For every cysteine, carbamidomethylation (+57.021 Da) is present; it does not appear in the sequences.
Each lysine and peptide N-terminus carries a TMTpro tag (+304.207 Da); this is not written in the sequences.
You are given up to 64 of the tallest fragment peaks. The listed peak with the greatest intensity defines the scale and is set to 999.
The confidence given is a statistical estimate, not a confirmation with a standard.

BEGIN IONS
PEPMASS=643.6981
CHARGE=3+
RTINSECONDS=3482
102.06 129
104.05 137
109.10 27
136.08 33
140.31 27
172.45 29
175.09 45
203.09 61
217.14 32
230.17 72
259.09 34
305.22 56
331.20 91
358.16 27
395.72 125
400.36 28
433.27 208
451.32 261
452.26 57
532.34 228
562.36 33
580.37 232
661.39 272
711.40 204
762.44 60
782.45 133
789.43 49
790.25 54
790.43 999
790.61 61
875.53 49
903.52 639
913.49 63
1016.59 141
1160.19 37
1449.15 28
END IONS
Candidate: QVEELLMAMEK, 99%
Mods: only the fixed ones
Chemical formula: C72[13C]14H147N15[15N]4O25S2
Precursor error: +6.0 ppm
Matched intensity: 82%
Backbone bonds with an ion: 10 of 10
Taxon: Mus musculus
Order taken from the database: none
Peak labels:
451.32  y1
580.37  y2
711.40  y3
782.45  y4
913.49  y5
433.27  b1
532.34  b2
661.39  b3
790.43  b4
903.52  b5
1016.59  b6
562.36  y2-H2O
175.09  int. MA-CO
203.09  int. MA
259.09  int. EE
358.16  int. VEE
102.06  Imm-E
104.05  Imm-M
305.22  cleaved tag

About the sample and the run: Sample source (organism): Mus musculus. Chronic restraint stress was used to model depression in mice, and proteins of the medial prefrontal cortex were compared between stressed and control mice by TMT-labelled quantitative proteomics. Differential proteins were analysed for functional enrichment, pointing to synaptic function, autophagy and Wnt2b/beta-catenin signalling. The sample: material: medial prefrontal cortex. The proteins had been digested by trypsin. Acquisition was done on Orbitrap Fusion Lumos.